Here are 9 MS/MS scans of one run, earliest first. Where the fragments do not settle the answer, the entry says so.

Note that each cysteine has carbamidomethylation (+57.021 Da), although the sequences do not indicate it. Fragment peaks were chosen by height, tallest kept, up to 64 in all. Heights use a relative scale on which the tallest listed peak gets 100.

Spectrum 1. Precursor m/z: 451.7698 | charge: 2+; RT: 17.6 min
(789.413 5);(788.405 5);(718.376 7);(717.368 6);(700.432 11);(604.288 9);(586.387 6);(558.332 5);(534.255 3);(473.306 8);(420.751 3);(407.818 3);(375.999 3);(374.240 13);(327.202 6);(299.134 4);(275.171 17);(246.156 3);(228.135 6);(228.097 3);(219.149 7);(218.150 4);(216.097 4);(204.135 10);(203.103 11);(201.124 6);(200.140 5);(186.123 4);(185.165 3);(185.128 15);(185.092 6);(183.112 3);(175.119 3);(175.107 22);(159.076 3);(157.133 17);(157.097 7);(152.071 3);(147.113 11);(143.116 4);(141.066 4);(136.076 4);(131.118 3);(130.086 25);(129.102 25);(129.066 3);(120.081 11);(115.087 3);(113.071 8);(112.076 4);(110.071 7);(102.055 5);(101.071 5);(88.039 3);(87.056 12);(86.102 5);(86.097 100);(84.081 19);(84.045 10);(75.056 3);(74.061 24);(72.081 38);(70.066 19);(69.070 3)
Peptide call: no confident match
Neutral mass: 901.525 Da

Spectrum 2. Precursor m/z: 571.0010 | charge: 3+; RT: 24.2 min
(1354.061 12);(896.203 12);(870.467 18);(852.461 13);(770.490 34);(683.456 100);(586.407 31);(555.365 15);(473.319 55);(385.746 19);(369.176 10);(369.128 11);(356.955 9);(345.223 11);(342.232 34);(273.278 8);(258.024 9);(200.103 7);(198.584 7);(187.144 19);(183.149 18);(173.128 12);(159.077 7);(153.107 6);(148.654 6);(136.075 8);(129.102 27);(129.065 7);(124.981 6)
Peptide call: QVGNTIKSAEKPK[+42.0106]LR
Estimated confidence: 0.60
Alternatives: none
Neutral mass: 1709.981 Da
Annotation: 342.232 y(5)²⁺, 555.365 y(4), 683.456 y(5)

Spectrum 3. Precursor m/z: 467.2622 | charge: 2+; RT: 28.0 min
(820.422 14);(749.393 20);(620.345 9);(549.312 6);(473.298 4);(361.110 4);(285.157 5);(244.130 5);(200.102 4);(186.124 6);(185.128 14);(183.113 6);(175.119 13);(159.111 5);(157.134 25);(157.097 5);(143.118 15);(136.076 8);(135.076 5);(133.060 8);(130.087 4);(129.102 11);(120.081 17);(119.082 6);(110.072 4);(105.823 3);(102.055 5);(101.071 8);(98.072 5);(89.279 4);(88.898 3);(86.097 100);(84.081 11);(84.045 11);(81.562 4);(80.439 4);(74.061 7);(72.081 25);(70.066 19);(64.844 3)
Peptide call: LAEAFNIR
Estimated confidence: 0.90
Alternatives: none
Neutral mass: 932.510 Da | Residues whose order the peaks leave open: F5-I7
Annotation: 84.045 imm(E-H2O), 86.097 imm(L/I), 102.055 imm(E), 120.081 imm(F), 157.134 a(2), 175.119 y(1), 185.128 b(2), 549.312 y(4), 620.345 y(5), 749.393 y(6), 820.422 y(7)

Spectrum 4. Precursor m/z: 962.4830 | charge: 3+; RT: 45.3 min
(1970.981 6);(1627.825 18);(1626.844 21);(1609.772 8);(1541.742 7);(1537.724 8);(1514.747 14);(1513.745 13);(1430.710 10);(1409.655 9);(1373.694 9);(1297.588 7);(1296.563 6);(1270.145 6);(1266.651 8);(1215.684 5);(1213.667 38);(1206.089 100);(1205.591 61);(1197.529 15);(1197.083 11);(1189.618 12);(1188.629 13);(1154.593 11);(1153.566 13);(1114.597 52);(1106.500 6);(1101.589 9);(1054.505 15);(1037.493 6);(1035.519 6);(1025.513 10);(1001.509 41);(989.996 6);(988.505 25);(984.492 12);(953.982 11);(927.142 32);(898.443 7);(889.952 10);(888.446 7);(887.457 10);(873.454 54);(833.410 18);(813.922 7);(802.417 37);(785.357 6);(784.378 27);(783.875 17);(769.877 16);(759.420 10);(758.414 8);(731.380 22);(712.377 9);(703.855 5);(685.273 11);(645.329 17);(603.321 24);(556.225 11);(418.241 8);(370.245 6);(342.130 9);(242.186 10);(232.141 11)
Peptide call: AGIK[+42.0106]PEDVDEVLM[+15.9949]GCVLQAAQGQSVGR
Estimated confidence: 0.85
Alternatives: none
Neutral mass: 2884.427 Da | Residues whose order the peaks leave open: A1-M13, G22-Q23, S24-V25, G26-R27
Annotation: 232.141 y(2), 342.130 int. PED, 418.241 y(4), 556.225 int. PEDVD, 603.321 y(6), 731.380 y(7), 802.417 y(8), 873.454 y(9), 984.492 y(10)-NH3, 1001.509 y(10), 1114.597 y(11), 1213.667 y(12), 1373.694 y(13), 1430.710 y(14), 1513.745 y(15)-CH4SO, 1514.747 y(15)-CH4SO iso1, 1626.844 y(16)-CH4SO

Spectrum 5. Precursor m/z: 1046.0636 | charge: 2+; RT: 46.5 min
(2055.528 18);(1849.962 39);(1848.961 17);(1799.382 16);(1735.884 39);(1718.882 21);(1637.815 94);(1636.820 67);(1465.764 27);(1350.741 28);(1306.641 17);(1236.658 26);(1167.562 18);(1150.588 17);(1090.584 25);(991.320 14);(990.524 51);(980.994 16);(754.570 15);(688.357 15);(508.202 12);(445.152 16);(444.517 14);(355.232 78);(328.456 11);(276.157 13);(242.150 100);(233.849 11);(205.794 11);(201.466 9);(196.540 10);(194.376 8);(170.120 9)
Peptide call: no peptide assigned
Neutral mass: 2090.113 Da

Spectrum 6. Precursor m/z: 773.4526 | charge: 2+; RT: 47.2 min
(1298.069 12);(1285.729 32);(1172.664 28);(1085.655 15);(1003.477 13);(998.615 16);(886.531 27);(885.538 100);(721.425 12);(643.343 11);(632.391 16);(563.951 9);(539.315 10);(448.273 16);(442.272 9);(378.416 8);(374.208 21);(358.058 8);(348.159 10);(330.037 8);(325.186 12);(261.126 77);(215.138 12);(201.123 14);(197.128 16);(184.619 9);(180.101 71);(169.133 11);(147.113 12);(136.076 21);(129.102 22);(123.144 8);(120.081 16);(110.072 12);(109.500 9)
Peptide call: IM[+15.9949]LSSLPGVAITTVK
Estimated confidence: 0.99
Alternatives: none
Neutral mass: 1544.891 Da | Residues whose order the peaks leave open: I1-M2, P7-V9, A10-I11, T12-V14
Annotation: 129.102 y(1)-H2O, 147.113 y(1), 197.128 b(2)-CH4SO, 201.123 int. LS, 215.138 int. IT, 261.126 b(2), 325.186 int. PGVA, 348.159 int. M[+15.9949]LS, 374.208 b(3), 448.273 y(4), 539.315 int. PGVAIT, 632.391 y(6), 643.343 b(6)-H2O, 885.538 y(9), 998.615 y(10), 1085.655 y(11)

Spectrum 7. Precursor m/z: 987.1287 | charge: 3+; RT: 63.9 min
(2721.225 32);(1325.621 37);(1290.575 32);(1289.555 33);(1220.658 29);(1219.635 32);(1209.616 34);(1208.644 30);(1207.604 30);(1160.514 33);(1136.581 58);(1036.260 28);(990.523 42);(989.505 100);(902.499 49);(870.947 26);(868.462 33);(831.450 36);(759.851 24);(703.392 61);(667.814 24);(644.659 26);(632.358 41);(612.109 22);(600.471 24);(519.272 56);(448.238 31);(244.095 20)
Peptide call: none found
Neutral mass: 2958.364 Da

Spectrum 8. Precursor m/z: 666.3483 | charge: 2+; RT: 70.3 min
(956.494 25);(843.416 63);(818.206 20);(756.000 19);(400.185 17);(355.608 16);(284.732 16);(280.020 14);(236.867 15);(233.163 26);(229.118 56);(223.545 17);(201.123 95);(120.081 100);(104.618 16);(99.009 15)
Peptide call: DLFISFSDIFK
Estimated confidence: 0.80
Alternatives: none
Neutral mass: 1330.682 Da
Annotation: 120.081 imm(F), 201.123 a(2), 229.118 b(2), 843.416 y(7), 956.494 y(8)

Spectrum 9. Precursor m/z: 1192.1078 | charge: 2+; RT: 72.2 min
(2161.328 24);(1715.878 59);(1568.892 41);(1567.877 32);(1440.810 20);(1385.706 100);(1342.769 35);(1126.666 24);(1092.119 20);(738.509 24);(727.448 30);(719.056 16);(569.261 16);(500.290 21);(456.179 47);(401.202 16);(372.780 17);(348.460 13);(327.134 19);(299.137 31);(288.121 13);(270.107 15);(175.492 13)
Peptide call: unknown
Neutral mass: 2382.201 Da

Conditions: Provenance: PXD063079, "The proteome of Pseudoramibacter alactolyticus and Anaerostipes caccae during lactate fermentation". Organisms in this study: Anaerostipes caccae and Pseudoramibacter alactolyticus. Mid-exponential cell pellets lysed by bead beating in deoxycholate/B-PER, TCA precipitation, reduction/alkylation, trypsin digestion, C18 tip cleanup; label-free nanoLC-MS/MS on Q Exactive, C18, positive mode, Top10 DDA. Sample details: material: cells; time: mid-exponential phase. Proteolytic enzyme: trypsin. Instrument and fragmentation method: Q Exactive, HCD.